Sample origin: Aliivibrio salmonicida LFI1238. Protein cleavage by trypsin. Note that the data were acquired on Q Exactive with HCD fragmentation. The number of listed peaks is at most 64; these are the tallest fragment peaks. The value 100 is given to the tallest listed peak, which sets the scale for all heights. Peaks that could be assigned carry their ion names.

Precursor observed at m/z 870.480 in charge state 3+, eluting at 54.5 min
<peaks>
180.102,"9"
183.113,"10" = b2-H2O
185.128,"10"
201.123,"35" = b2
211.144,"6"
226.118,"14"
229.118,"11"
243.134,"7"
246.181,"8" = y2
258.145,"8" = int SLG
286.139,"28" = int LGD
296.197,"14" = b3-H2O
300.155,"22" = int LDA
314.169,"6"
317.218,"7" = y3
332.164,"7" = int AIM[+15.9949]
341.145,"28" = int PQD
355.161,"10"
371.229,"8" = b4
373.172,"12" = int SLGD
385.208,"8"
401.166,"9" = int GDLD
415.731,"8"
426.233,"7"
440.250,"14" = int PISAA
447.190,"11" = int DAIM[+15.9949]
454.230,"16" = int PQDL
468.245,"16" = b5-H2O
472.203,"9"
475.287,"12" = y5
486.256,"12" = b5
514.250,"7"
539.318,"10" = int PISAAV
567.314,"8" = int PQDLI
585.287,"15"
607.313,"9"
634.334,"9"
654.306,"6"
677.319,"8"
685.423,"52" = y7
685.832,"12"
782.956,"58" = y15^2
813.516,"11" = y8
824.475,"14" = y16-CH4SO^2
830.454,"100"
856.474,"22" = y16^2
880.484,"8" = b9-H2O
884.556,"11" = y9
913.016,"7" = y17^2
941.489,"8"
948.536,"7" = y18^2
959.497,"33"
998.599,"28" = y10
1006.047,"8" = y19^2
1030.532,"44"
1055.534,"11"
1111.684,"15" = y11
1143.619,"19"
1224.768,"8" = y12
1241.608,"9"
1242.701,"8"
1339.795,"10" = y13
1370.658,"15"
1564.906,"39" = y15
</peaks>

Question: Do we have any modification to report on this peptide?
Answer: Yes - oxidation on M10.

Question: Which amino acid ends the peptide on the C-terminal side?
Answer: K, lysine.

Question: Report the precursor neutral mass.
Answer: (m/z − 1.00728) × 3 = 2608.418 Da.

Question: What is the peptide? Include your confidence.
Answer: {"LSLGDLDAIM[+15.9949]PQDLINAKPISAAVK": 0.99}
Probable second peptide in the scan: AALEAELDKNWEVLAEPVQTVMR/3 at m/z 871.45, with b4 385.208, b6 585.287, y5 634.334, y7 830.454, b9 941.489, y8 959.497, y9 1030.532, b10 1055.534, y10 1143.619, b11 1241.608, b12 1370.658